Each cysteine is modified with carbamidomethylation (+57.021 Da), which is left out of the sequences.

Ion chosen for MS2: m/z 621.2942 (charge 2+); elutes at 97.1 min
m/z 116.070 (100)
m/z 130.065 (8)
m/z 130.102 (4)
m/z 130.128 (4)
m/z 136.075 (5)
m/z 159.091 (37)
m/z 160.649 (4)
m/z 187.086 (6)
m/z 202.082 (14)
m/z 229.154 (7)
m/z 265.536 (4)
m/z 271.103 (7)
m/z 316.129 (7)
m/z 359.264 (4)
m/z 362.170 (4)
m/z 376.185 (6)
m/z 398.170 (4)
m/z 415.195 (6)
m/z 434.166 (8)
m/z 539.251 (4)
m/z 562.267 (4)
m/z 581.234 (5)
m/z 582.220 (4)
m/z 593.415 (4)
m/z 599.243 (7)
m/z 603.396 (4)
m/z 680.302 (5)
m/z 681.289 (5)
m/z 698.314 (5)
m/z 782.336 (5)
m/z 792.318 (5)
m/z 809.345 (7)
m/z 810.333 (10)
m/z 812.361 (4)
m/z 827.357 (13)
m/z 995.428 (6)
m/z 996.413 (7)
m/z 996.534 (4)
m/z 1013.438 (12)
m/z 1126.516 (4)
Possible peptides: {"NSSYFVEWIP": "secure"}
Calculated mass: 1240.5764 Da
Precursor error: -2.1 ppm
Matched intensity: 82%
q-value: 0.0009
Observed mass: 1240.574 Da
Annotated peaks: y1+ (116.070), y2+ (229.154), b2+ (202.082), b5+ (599.243), b6+ (698.314), b7+ (827.357), b8+ (1013.438), b9+ (1126.516), b3-H2O+ (271.103), b4-H2O+ (434.166), b5-H2O+ (581.234), b5-NH3+ (582.220), b6-H2O+ (680.302), b6-NH3+ (681.289), b7-H2O+ (809.345), b7-NH3+ (810.333), b8-H2O+ (995.428), b8-NH3+ (996.413), int. EW (316.129), int. FVE (376.185), int. SYF (398.170), int. VEW (415.195), int. YFVE (539.251), int. FVEW (562.267), imm(Y) (136.075), imm(W) (159.091)

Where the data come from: organism=Homo sapiens. Conditions of this sample: strain: U2OS; material: cells; genotype: overexpression of TMEM55B-GFP; extract: GFP immunoprecipitation, gel bands. Protease for the digest: trypsin. Spectra were acquired by HCD fragmentation; the instrument was Orbitrap Fusion Lumos.